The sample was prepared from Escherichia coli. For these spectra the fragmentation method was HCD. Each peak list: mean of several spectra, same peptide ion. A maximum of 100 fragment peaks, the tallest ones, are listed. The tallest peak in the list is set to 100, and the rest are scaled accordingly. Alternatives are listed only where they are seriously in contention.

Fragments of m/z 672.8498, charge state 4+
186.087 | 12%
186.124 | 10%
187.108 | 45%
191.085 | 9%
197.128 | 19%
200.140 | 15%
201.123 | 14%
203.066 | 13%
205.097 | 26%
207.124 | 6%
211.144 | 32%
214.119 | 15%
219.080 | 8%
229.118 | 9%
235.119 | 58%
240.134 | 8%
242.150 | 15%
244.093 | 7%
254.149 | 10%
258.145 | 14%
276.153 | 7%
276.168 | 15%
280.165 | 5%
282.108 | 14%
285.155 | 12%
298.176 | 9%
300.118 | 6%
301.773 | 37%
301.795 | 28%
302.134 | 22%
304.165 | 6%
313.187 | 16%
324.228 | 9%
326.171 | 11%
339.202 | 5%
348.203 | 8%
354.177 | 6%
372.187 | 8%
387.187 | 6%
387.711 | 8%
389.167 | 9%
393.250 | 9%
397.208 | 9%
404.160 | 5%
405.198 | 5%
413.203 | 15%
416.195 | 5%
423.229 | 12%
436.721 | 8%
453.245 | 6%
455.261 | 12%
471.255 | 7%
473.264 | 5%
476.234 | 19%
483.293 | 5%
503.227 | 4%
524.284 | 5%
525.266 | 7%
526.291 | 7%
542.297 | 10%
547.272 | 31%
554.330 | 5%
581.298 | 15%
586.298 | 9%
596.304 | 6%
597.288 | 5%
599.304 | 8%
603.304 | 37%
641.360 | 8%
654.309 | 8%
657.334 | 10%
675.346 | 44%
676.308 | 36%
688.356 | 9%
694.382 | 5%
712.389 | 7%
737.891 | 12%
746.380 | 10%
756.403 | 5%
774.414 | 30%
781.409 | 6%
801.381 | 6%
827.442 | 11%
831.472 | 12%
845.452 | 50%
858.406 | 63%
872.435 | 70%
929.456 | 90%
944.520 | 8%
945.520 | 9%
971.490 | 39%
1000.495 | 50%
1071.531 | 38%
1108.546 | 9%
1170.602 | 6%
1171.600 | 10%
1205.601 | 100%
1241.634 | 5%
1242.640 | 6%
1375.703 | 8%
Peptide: SVDSPLLSMANVVAVPHIGSATHETR, 99%
Formula: C115H190N34O38S
Explained intensity: 34%
Peaks accounted for:
* 1205.601 = y11
* 858.406 = y8
* 187.108 = b2
* 971.490 = y9
* 603.304 = y11^2
* 302.134 = b3
* 313.187 = int NVV
* 276.168 = y2
* 413.203 = int DSPL
* 581.298 = b6-H2O
* 282.108 = int DSP-H2O
* 258.145 = int IGS
* 285.155 = int ANV
* 737.891 = y14^2
* 542.297 = int PLLSM
* 688.356 = y13^2
* 1108.546 = y10
* 298.176 = int SPL
* 389.167 = b4
* 324.228 = int PLL
* 599.304 = b6
* 348.203 = int PHI
* 240.134 = int IGS-H2O
* 1375.703 = y13
* 712.389 = b7
* 781.409 = b8-H2O
* 1242.640 = y24-H2O^2
* 300.118 = int DSP
* 801.381 = y7
* 694.382 = b7-H2O
* 416.195 = int MANV
* 280.165 = int SPL-H2O
* 404.160 = int SMAN